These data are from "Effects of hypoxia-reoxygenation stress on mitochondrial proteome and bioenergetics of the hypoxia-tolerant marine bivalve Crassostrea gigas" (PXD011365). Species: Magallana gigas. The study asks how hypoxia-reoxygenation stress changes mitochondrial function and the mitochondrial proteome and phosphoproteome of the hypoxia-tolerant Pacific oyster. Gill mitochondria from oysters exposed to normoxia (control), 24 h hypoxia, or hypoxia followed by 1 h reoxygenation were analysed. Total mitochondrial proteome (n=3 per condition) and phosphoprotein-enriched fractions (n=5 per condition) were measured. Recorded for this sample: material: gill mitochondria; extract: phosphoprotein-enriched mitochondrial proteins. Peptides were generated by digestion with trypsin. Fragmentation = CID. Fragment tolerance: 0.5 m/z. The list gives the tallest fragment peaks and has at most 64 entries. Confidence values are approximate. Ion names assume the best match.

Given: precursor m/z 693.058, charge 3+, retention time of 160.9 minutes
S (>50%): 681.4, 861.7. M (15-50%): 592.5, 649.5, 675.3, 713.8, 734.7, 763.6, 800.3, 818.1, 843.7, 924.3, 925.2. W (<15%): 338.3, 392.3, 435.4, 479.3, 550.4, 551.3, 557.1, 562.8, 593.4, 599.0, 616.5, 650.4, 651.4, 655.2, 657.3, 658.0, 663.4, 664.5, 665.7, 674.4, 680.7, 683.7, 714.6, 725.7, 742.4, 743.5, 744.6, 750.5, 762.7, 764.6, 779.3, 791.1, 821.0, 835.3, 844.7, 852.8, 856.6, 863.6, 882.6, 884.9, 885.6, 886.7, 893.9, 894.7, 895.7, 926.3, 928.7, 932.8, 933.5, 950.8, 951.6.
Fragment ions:
y4 392.3
y5 479.3
y6 592.5
y7 663.4
y8 750.5
y9 863.6
y14++ 763.6
y16++ 861.7
b8 950.8
b11++ 664.5
b13++ 743.5
b14++ 800.3
b15++ 843.7
b3-H2O 338.3
b4-H2O 435.4
b10-H2O++ 599.0
b13-H2O++ 734.7
b14-H2O++ 791.1
b17-H2O++ 928.7
y6 iso1 593.4
b8 iso1 951.6
Leading candidate: ELIPVVIWTYLSALSTSGK [99%]
Modified residues: none
Theoretical neutral mass: 2076.1507 Da
Share of listed intensity explained: 44%
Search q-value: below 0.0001
Order taken from the database: E1-I3, P4-V5, V6-W8, T9-Y10, T16-K19